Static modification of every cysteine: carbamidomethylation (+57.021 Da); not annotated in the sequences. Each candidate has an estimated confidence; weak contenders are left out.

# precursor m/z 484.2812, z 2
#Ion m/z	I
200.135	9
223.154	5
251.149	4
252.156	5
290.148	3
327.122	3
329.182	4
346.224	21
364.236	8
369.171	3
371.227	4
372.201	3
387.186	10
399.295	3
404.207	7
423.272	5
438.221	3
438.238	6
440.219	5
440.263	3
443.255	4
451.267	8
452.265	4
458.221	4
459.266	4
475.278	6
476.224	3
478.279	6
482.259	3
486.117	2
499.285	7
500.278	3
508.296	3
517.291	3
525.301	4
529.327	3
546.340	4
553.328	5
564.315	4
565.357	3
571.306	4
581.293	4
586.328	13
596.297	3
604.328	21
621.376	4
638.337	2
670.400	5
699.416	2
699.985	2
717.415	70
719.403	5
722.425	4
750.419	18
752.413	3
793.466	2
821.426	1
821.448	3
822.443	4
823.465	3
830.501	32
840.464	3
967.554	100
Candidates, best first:
1) HLISIGEAK (near certain, 99%)
Mods: none
Calculated monoisotopic mass: 966.5498 Da
Backbone bonds with an ion: 8 of 8
Assigned peaks: 404.207: y(4); 517.291: y(5) +I; 604.328: y(6) +S; 717.415: y(7) +I; 830.501: y(8) +L; 251.149: b(2) +HL; 364.236: b(3) +I; 451.267: b(4) +S; 621.376: b(6) +IG; 750.419: b(7) +E; 821.448: b(8) +A; 329.182: y(3)-H2O; 387.186: y(4)-NH3; 499.285: y(5)-H2O; 500.278: y(5)-NH3; 586.328: y(6)-H2O; 699.416: y(7)-H2O; 346.224: b(3)-H2O; 546.340: b(5)-H2O; 223.154: a(2); 423.272: a(4); 475.278: p-H2O^2; 967.554: p; 371.227: ISIG internal

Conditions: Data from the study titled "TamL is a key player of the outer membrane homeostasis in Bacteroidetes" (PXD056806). The origin of the sample is Flavobacterium johnsoniae. Sample conditions: medium: CYE medium. The peptides result from digestion with trypsin. Measured on timsTOF Pro.